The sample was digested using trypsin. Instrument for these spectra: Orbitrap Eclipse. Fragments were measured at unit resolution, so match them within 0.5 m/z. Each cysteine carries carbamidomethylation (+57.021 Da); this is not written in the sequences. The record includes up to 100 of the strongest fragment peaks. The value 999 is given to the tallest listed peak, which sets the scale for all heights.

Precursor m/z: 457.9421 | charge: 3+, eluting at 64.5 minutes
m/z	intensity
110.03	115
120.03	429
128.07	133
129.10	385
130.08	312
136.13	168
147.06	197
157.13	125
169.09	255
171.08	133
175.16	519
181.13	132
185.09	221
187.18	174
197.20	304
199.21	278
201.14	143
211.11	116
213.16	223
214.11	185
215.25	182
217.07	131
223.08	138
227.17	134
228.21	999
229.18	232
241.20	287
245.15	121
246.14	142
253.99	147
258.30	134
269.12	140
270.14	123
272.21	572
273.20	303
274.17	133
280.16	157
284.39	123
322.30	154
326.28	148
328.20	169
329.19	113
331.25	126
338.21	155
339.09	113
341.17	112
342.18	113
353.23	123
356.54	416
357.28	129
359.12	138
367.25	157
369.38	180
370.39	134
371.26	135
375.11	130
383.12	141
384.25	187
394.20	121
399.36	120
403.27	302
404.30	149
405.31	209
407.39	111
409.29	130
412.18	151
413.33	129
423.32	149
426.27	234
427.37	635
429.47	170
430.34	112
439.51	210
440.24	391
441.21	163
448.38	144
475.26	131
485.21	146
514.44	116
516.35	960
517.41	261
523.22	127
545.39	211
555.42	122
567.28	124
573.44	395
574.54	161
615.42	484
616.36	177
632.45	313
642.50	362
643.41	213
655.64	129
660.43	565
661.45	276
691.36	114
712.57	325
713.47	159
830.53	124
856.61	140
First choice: RVLGFSPVIIDR
Chance of being right: 0.99
Elemental formula: C63H106N18O16
Error: +0.8 ppm
Backbone bonds with an ion: 8 of 11
Precursor neutral mass: 1370.804 Da
Ion assignments:
| m/z | ion |
|---|---|
| 228.21 | a2+ |
| 516.35 | y4+ |
| 660.43 | b6+ |
| 175.16 | y1+ |
| 615.42 | y5+ |
| 120.03 | imm. F |
| 356.54 | y6++ |
| 573.44 | b5+ |
| 712.57 | y6+ |
| 403.27 | y3+ |
| 661.45 | b6+ isotope |
| 517.41 | y4+ isotope |
| 426.27 | b4+ |
| 369.38 | b3+ |
| 616.36 | y5+ isotope |
| 574.54 | b5+ isotope |
| 713.47 | y6+ isotope |
| 856.61 | b8+ |
| 409.29 | b4-NH3+ |
| 157.13 | y1-H2O+ |
| 555.42 | b5-H2O+ |